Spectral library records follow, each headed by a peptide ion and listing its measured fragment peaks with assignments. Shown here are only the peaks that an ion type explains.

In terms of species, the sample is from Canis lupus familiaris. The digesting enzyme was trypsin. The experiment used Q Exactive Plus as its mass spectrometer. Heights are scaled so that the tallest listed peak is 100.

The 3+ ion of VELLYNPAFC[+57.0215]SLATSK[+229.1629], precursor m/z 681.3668
102.06 : 13.1 Imm-E
120.08 : 93.9 Imm-F
133.04 : 21.5 Imm-C(cam)
136.08 : 87.9 Imm-Y
141.10 : 12.4 int(PA-CO)
169.10 : 29.9 int(PA)
199.18 : 10.9 int(LL-CO)
201.12 : 44.8 a2
212.10 : 14.6 int(NP)
215.14 : 9.0 int(EL-CO)
227.18 : 8.7 int(LL)
229.12 : 96.8 b2
230.17 : 67.9 intact tag
243.13 : 12.7 int(EL)
248.07 : 4.6 int(C[+57.0215]S)
249.16 : 10.2 int(LY-CO)
277.15 : 6.7 int(LY)
278.11 : 12.1 int(YN)
283.14 : 9.3 int(NPA)
308.11 : 5.2 int(FC[+57.0215])
316.17 : 11.9 int(PAF)
342.20 : 39.4 b3
343.14 : 5.6 int(C[+57.0215]SL-H2O)
356.22 : 5.9 int(ELL)
361.15 : 4.1 int(C[+57.0215]SL)
376.28 : 100.0 y1
391.20 : 4.4 int(LYN)
427.29 : 5.1 a4
455.29 : 9.1 b4
463.31 : 62.0 y2
476.20 : 4.2 int(PAFC[+57.0215])
564.36 : 86.4 y3
617.38 : 17.2 y4-H2O
635.39 : 70.7 y4
646.84 : 4.1 y10-H2O^2
715.37 : 5.9 b6-NH3
732.39 : 13.9 b6
748.48 : 10.7 y5
817.49 : 5.8 y6-H2O
835.51 : 13.5 y6
883.46 : 4.3 b8-NH3
900.48 : 6.6 b8
995.54 : 5.5 y7
Reliability: 99%